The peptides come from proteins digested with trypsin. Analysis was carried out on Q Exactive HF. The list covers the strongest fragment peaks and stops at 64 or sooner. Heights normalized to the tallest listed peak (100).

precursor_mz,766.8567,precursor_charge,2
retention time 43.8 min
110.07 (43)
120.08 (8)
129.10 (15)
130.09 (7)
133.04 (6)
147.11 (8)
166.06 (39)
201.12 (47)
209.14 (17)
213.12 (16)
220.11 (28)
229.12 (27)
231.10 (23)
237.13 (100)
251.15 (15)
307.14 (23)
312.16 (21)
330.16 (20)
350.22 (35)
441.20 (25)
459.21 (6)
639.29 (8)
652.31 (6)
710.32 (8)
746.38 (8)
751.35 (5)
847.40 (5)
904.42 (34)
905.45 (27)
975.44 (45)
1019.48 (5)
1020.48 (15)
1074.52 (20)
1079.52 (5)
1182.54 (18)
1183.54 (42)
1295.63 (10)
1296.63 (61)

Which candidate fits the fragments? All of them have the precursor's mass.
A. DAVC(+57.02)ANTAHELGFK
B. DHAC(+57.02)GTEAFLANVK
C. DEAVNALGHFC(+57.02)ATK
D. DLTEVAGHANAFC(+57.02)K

Candidate D. The counts of b and y ions that match are 2 for A, 1 for B, 1 for C and 12 for D.

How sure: 90%
Marked peaks:
y1 147.11
y2 307.14
y5 639.29
y6 710.32
y7 847.40
y8 904.42
y9 975.44
y10 1074.52
b2 229.12
b3 330.16
b4 459.21
b11 1079.52
y1-H2O 129.10
y1-NH3 130.09
b3-H2O 312.16
b4-H2O 441.20
a2 201.12
int. TE 231.10
imm H 110.07
imm F 120.08
imm C(cam) 133.04
Probably mixed in: VHLYDGTPETFPR [z=2] - b2 237.13, b3 350.22, y6 746.38, y9 1019.48, y10 1182.54, y11 1295.63